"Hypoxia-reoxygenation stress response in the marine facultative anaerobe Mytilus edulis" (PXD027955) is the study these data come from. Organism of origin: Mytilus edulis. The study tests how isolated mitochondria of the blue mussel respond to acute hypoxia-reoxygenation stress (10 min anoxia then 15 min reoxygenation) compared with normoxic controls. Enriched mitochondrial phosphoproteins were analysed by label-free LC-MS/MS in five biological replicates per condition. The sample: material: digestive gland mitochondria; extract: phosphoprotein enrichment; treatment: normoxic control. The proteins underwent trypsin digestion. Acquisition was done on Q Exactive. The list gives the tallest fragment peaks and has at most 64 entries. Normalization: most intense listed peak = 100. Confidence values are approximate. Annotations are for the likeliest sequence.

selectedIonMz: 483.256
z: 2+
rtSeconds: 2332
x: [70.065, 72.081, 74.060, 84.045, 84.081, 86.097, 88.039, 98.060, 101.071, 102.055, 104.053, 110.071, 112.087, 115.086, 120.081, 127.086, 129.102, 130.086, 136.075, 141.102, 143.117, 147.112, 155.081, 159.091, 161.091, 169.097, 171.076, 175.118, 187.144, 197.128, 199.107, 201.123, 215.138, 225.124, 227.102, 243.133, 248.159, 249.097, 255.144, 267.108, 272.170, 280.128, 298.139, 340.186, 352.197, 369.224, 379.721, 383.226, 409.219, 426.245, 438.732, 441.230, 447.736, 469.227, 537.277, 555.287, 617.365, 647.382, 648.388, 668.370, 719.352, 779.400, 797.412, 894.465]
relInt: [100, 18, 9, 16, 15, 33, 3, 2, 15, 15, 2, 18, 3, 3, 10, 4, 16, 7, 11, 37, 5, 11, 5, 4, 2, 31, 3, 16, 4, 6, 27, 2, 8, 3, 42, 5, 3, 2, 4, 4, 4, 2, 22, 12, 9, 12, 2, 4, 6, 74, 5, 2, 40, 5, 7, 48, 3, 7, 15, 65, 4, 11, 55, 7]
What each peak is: 175.118 = y1 +R, 272.170 = y2 +P, 369.224 = y3 +P, 426.245 = y4 +G, 555.287 = y5 +E, 668.370 = y6 +L, 797.412 = y7 +E, 894.465 = y8 +P, 447.736 = y8(2+), 169.097 = b2 +AP, 298.139 = b3 +E, 255.144 = y2-NH3, 352.197 = y3-NH3, 409.219 = y4-NH3, 537.277 = y5-H2O, 779.400 = y7-H2O, 438.732 = y8-H2O(2+), 280.128 = b3-H2O, 141.102 = a2, 127.086 = internal-GP-CO, 155.081 = internal-GP, 199.107 = internal-PE-CO, 215.138 = internal-EL-CO, 225.124 = internal-EL-H2O, 227.102 = internal-PE, 243.133 = internal-EL, 340.186 = internal-PEL, 469.227 = internal-PELE, 70.065 = imm. P, 84.045 = imm. E-H2O, 86.097 = imm. L/I, 102.055 = imm. E, 112.087 = imm. R-NH3
Putative IDs:
#1 APELEGPPR [0.99]
Mods: none
Molecular formula: C42H68N12O14
Calculated monoisotopic mass: 964.4978 Da
Matched intensity: 78%
Bonds covered: 8 of 8
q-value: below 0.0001
Protein: SCRIB (MEDL_5101, A0A8S3Q6B9)
Location: 474-482
Protein's organism: Mytilus edulis
Observed mass: 964.497 Da